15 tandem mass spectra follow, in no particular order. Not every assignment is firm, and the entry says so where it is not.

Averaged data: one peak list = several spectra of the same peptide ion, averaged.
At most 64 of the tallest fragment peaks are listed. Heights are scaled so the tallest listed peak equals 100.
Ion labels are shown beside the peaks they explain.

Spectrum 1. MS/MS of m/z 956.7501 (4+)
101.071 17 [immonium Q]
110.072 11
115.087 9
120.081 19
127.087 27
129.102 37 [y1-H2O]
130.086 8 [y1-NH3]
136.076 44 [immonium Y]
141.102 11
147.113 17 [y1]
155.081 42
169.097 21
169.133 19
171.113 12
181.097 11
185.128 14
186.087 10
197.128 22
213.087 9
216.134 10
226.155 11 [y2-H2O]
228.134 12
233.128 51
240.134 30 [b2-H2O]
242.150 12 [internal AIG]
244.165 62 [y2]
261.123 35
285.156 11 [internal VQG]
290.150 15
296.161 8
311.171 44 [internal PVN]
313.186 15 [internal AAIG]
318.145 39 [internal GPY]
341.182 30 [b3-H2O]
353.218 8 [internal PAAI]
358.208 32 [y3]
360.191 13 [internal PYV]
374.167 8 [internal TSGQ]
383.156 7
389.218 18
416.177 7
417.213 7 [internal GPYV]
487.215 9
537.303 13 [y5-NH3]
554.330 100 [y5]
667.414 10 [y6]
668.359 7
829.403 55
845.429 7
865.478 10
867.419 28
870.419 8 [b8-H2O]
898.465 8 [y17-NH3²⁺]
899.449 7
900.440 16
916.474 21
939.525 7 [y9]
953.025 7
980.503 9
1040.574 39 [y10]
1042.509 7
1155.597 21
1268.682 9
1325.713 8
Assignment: [Acetyl]-SKTIATEN[Deamidated]APAAIGPYVQGVDLGNM[Oxidation]IITSGQIPVNPK (confidence 35%) / [Acetyl]-SKTIATENAPAAIGPYVQGVDLGN[Deamidated]M[Oxidation]IITSGQIPVNPK (confidence 25%)

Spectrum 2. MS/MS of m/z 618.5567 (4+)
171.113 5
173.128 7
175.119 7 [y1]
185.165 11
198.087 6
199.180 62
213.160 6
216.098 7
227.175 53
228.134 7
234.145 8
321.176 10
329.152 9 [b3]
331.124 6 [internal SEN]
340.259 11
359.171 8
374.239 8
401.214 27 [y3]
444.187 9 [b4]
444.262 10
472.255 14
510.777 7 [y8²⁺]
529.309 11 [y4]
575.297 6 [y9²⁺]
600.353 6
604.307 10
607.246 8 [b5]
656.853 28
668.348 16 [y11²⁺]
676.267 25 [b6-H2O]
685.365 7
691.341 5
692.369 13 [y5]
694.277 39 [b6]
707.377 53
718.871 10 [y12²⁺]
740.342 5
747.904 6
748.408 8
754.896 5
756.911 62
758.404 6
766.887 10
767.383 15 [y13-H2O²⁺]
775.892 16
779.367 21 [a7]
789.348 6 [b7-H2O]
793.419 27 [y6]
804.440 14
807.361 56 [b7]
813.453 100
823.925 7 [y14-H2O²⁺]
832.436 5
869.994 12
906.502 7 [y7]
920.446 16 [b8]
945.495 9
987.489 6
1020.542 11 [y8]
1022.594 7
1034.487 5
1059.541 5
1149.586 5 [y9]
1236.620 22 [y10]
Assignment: RGN[Deamidated]DYSILN[Deamidated]TVSENLTYKPER (confidence 99%)
Monoisotopic mass: 2470.1976 Da
Matched intensity: 38%
Organism: Escherichia coli

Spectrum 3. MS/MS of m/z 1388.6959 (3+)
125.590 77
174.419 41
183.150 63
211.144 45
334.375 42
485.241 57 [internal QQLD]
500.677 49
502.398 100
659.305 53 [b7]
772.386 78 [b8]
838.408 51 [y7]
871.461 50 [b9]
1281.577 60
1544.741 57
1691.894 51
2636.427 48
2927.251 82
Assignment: SNVTEGALVQN[Deamidated]GQATALATVQQLDPIYVDVTQSSNDFLR (confidence 60%)

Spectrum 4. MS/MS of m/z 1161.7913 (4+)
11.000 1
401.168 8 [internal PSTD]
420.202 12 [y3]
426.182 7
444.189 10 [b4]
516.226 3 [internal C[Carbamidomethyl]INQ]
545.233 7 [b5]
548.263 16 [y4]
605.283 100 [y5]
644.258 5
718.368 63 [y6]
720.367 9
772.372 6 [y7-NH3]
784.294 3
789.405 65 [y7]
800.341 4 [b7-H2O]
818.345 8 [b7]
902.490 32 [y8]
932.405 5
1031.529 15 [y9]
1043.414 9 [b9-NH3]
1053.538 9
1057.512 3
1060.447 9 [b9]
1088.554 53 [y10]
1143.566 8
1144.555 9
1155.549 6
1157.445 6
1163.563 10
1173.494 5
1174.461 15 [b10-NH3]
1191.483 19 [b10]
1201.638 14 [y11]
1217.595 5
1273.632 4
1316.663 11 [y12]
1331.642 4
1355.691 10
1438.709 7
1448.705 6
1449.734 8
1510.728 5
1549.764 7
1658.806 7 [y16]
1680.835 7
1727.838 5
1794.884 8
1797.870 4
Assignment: SNQNTC[Carbamidomethyl]INQMPC[Carbamidomethyl]VSLGEPVER[Deamidated]GDVLADGPSTDLGELALGQNMR (confidence 75%) / SNQNTC[Carbamidomethyl]IN[Deamidated]QMPC[Carbamidomethyl]VSLGEPVERGDVLADGPSTDLGELALGQNMR (confidence 15%)
Organism: Escherichia coli

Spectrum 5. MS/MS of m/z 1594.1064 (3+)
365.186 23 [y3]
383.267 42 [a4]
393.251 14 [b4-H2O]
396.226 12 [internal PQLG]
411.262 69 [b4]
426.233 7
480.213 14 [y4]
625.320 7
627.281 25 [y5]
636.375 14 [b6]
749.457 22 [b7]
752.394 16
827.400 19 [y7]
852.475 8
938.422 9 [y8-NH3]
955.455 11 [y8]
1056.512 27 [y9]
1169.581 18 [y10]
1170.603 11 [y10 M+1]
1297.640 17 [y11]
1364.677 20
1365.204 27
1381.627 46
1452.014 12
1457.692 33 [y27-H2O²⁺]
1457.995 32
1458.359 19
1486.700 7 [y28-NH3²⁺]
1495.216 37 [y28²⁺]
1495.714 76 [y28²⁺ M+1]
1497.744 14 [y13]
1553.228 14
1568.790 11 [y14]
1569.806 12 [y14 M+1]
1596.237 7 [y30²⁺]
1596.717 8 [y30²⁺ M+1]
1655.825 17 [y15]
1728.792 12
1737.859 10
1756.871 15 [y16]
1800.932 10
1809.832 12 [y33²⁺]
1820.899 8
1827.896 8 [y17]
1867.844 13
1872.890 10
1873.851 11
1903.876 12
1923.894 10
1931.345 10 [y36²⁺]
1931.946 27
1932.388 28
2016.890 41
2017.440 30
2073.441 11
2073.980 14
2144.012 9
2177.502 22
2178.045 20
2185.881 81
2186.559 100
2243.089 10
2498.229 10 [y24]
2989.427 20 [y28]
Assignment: SPLLPQLGLGADYTYSN[Deamidated]GYRDANGINSNATSASLQLTQSIFDMSK (confidence 70%) / SPLLPQLGLGADYTYSNGYRDAN[Deamidated]GINSNATSASLQLTQSIFDMSK (confidence 10%)

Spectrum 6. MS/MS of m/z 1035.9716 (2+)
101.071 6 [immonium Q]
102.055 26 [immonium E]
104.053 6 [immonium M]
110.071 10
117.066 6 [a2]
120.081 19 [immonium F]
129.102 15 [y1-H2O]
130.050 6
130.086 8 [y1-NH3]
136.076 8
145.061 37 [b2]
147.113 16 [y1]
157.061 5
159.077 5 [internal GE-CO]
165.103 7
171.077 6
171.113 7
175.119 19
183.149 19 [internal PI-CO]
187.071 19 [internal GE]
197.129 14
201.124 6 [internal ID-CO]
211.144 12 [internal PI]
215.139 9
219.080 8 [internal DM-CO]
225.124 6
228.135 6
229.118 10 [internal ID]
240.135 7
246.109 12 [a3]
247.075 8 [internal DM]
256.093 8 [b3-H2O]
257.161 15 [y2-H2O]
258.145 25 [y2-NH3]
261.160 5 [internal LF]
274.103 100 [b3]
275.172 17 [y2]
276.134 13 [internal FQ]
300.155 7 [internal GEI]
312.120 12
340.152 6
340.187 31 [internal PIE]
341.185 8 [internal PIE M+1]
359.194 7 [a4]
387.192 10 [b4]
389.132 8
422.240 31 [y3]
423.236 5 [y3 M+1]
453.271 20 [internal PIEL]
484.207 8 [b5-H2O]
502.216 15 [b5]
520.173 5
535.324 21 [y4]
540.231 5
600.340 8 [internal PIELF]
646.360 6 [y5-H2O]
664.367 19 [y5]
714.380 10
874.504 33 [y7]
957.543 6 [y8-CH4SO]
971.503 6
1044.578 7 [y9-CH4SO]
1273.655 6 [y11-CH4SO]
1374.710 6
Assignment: SGEIDMTN[Deamidated]NSM[Oxidation]PIELFQK (confidence 40%) / SGEIDMTNN[Deamidated]SM[Oxidation]PIELFQK (confidence 40%) / SGEIDM[Oxidation]TN[Deamidated]NSMPIELFQK (confidence 20%)
Organism: Escherichia coli

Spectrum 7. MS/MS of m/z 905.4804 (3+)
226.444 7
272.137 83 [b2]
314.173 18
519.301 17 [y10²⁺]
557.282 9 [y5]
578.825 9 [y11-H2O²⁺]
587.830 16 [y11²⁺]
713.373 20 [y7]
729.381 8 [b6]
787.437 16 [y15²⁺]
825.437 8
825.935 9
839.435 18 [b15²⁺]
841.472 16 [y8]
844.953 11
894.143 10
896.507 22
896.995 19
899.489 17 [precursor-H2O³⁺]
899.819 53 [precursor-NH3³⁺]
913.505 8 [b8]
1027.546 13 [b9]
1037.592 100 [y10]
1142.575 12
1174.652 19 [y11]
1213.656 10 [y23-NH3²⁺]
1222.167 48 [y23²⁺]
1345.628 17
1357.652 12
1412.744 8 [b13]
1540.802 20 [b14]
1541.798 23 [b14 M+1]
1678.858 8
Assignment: RN[Deamidated]MINVALNNGTLQHPVKGVHTGSR (confidence 80%) / RNMIN[Deamidated]VALNNGTLQHPVKGVHTGSR (confidence 10%)
Organism: Escherichia coli

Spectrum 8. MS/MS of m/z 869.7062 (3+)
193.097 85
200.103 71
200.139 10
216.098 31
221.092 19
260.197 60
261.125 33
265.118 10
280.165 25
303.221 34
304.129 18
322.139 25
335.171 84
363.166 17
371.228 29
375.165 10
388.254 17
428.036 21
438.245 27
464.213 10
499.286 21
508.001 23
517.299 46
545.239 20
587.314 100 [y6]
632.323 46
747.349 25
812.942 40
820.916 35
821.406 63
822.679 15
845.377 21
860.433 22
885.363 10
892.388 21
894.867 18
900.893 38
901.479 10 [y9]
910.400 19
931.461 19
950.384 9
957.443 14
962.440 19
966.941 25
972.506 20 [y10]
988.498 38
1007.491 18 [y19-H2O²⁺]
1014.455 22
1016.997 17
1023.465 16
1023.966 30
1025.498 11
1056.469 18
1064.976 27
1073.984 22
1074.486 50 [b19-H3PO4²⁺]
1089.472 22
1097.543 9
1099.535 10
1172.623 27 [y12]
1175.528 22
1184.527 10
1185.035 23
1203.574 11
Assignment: S[Phospho]QT[Phospho]VH[Phospho]FQGNPVTVANSIPQAGSK (confidence 40%) / S[Phospho]QTVH[Phospho]FQGNPVT[Phospho]VANSIPQAGSK (confidence 10%) / SQT[Phospho]VH[Phospho]FQGNPVT[Phospho]VANSIPQAGSK (confidence 10%)

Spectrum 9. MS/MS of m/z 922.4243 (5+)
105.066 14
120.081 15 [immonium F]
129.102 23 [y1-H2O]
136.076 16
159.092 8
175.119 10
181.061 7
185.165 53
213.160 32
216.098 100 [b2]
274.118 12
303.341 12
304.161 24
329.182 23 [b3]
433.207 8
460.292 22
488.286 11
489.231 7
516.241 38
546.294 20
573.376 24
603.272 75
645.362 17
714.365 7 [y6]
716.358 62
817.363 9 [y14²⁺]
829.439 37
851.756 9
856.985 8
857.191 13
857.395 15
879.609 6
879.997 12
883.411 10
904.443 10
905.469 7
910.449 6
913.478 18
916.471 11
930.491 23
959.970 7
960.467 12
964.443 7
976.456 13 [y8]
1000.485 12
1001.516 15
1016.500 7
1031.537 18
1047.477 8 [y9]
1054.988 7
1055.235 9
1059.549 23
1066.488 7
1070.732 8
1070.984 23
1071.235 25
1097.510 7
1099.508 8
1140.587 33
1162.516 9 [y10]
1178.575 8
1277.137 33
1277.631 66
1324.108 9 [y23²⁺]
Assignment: SQLPGM[Oxidation]VEDAM[Oxidation]KGDIDLEPFVTHTMSLDEINDAFDLMHEGK (confidence 40%) / SQLPGMVEDAM[Oxidation]KGDIDLEPFVTHTM[Oxidation]SLDEINDAFDLMHEGK (confidence 10%) / SQLPGM[Oxidation]VEDAMKGDIDLEPFVTHTM[Oxidation]SLDEINDAFDLMHEGK (confidence 10%)

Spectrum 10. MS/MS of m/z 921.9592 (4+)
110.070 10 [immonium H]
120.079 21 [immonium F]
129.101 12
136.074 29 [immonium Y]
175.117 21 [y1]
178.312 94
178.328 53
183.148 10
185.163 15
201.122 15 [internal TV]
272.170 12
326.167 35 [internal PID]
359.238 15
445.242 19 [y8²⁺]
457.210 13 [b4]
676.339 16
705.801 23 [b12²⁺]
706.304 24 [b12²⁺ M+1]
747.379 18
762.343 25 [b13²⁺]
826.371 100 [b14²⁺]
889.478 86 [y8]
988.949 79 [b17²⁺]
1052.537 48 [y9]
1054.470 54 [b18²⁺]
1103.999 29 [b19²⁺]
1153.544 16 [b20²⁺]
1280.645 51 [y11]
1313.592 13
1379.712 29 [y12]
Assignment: RGQDDAIMEEHQIQPIDMVVVN[Deamidated]LYPFAQTVAR (confidence 90%)
Monoisotopic mass: 3683.8076 Da
Matched intensity: 74%
Organism: Escherichia coli

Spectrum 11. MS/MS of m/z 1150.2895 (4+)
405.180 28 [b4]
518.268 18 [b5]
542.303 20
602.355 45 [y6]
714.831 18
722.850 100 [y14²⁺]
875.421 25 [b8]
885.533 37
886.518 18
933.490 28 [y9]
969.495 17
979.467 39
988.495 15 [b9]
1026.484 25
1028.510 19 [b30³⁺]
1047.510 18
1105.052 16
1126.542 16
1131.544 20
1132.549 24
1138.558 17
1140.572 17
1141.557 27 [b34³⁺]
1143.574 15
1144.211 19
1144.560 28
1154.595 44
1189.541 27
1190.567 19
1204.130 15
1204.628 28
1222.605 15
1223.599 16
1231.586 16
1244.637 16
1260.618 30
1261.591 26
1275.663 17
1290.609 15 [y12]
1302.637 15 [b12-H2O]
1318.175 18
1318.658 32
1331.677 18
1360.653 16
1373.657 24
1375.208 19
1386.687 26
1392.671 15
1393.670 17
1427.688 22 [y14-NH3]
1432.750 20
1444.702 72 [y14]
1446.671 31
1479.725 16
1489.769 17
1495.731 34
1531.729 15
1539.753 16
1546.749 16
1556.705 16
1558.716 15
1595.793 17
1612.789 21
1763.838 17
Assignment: SAM[Oxidation]VLEDLIGQFLYGSKGDDN[Deamidated]KN[Deamidated]SGDAPAAAPGNNETTEPVGTTK (confidence 60%)

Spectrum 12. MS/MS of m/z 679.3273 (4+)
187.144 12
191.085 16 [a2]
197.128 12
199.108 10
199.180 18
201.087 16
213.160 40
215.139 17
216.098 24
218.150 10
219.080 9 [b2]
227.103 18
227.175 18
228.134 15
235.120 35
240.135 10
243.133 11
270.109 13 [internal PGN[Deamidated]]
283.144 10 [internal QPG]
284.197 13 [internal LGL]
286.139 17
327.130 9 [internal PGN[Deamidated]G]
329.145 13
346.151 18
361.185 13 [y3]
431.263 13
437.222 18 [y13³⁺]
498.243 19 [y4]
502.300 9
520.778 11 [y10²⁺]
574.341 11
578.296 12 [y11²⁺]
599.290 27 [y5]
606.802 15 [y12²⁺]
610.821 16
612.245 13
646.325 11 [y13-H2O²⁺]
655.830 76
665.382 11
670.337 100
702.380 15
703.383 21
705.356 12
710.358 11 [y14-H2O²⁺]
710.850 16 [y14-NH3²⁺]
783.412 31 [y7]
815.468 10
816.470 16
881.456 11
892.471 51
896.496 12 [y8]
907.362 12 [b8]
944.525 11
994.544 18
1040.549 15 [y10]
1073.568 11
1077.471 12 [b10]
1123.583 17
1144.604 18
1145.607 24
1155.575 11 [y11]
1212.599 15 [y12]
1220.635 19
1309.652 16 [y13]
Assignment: SMNC[Carbamidomethyl]LTEALGLSQPGN[Deamidated]GSLLATHADR (confidence 99%)
Monoisotopic mass: 2713.2800 Da
Matched intensity: 30%
Organism: Escherichia coli

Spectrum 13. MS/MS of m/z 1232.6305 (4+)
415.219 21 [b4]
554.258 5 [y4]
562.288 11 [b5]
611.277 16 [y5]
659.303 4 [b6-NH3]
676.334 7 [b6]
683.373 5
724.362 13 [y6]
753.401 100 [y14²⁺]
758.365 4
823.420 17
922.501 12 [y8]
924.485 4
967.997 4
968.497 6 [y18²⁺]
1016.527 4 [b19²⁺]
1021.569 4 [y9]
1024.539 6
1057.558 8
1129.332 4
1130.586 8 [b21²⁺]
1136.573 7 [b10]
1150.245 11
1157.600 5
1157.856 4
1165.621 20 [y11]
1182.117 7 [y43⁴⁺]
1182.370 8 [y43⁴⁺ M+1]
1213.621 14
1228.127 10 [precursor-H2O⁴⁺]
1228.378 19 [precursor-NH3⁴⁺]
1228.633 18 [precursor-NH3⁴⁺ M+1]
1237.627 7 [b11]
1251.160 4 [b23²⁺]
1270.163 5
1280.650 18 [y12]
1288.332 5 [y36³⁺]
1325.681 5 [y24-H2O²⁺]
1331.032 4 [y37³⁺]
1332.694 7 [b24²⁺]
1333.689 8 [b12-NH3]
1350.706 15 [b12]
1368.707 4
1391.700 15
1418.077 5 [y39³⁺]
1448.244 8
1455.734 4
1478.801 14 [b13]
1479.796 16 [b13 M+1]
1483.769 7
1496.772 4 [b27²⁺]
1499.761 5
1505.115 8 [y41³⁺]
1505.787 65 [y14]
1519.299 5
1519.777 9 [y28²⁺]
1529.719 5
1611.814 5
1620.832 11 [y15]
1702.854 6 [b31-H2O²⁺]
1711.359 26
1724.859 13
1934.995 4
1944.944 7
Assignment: SDVLFNFNKATLKPEGQAALDQLYSQLSN[Deamidated]LDPKDGSVVVLGYTDR (confidence 45%) / SDVLFNFN[Deamidated]KATLKPEGQAALDQLYSQLSNLDPKDGSVVVLGYTDR (confidence 40%) / SDVLFN[Deamidated]FNKATLKPEGQAALDQLYSQLSNLDPKDGSVVVLGYTDR (confidence 5%)
Organism: Escherichia coli

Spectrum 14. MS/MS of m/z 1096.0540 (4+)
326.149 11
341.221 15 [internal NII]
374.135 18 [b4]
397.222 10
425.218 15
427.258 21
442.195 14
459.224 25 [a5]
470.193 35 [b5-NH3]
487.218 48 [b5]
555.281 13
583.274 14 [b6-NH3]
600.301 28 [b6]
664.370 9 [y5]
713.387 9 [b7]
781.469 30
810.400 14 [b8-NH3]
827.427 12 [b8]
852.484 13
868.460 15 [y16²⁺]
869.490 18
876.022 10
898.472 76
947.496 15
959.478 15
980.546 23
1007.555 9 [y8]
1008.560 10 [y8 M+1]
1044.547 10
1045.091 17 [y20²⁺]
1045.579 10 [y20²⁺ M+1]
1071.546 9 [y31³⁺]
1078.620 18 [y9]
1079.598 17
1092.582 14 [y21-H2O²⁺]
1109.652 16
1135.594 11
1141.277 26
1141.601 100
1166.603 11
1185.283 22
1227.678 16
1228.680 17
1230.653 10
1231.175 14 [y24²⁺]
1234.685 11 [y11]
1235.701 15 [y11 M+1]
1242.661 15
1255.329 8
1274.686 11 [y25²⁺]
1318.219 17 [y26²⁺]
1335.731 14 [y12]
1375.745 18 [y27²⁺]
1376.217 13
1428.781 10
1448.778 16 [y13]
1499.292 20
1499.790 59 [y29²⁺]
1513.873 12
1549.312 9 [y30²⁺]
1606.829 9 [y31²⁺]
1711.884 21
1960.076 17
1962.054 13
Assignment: SGDNIILNMPNN[Deamidated]VTFDSSSATLKPAGAN[Deamidated]TLTGVAMVLKEYPK (confidence 45%) / SGDNIILN[Deamidated]MPNNVTFDSSSATLKPAGAN[Deamidated]TLTGVAMVLKEYPK (confidence 15%) / SGDNIILNMPN[Deamidated]NVTFDSSSATLKPAGAN[Deamidated]TLTGVAMVLKEYPK (confidence 15%) / SGDNIILN[Deamidated]MPN[Deamidated]NVTFDSSSATLKPAGANTLTGVAMVLKEYPK (confidence 5%)

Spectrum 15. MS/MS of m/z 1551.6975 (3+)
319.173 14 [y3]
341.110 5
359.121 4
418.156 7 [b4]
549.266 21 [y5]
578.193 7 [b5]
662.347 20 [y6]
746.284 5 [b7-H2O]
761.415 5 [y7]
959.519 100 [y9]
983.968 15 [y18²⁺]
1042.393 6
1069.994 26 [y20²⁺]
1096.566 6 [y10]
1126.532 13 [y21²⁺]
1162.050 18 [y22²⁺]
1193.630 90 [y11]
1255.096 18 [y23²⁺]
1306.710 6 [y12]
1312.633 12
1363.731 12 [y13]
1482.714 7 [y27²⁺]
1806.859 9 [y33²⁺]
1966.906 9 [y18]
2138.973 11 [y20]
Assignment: SQSDC[Carbamidomethyl]SVNYGLN[Deamidated]EYANN[Deamidated]IIWAIGDAC[Carbamidomethyl]EENGLPHPTVITESGR (confidence 25%) / SQSDC[Carbamidomethyl]SVNYGLN[Deamidated]EYAN[Deamidated]NIIWAIGDAC[Carbamidomethyl]EENGLPHPTVITESGR (confidence 25%) / SQSDC[Carbamidomethyl]SVN[Deamidated]YGLNEYANN[Deamidated]IIWAIGDAC[Carbamidomethyl]EENGLPHPTVITESGR (confidence 10%) / SQSDC[Carbamidomethyl]SVN[Deamidated]YGLNEYAN[Deamidated]NIIWAIGDAC[Carbamidomethyl]EENGLPHPTVITESGR (confidence 10%)

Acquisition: Source species: Escherichia coli. The peptide ions were fragmented by HCD.